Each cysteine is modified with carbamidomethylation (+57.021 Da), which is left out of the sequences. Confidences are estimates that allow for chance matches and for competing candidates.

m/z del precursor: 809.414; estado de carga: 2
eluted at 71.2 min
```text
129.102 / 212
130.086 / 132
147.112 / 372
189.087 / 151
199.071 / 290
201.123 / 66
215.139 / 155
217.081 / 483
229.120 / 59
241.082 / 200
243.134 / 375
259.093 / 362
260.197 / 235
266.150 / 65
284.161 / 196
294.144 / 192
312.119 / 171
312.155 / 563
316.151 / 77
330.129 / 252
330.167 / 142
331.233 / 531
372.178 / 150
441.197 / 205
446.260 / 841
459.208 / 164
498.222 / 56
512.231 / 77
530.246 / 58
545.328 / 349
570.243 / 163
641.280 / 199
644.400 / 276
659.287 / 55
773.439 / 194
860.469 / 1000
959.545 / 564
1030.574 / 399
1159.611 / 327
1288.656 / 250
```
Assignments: y1 = 147.112, y2 = 260.197, y3 = 331.233, y4 = 446.260, y5 = 545.328, y6 = 644.400, y7 = 773.439, y8 = 860.469, y9 = 959.545, y10 = 1030.574, y11 = 1159.611, y12 = 1288.656, b2 = 217.081, b3 = 330.167, b4 = 459.208, b6 = 659.287, y1-H2O = 129.102, y1-NH3 = 130.086, b2-H2O = 199.071, b3-H2O = 312.155, b4-H2O = 441.197, b5-H2O = 570.243, b6-H2O = 641.280, a2 = 189.087, internal SI = 201.123, internal IE-CO = 215.139, internal EV = 229.120, internal EE-H2O = 241.082, internal IE = 243.134, internal EE = 259.093, internal EEA-H2O = 312.119, internal VSE = 316.151, internal EEA = 330.129, internal IEE = 372.178
Matches:
  ESIEEAVSEVVN[Deamidated]ALK: secure
Modified residues: deamidation on N12; Formula: C69H116N16O28; Matched intensity: 94%; Bonds covered: 13 of 14; Measured neutral mass: 1616.813 Da; Order not shown by the fragments: E1-S2

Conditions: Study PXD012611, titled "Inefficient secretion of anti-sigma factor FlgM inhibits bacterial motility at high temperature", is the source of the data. Material from Escherichia coli was analysed. Experimental condition: run type: fraction series; material: cells; pool: peptides of all growth temperatures (37°C and 42°C); extract: high pH reversed-phase peptide fraction. Protein digestion was performed with trypsin. Acquisition was done on Q Exactive.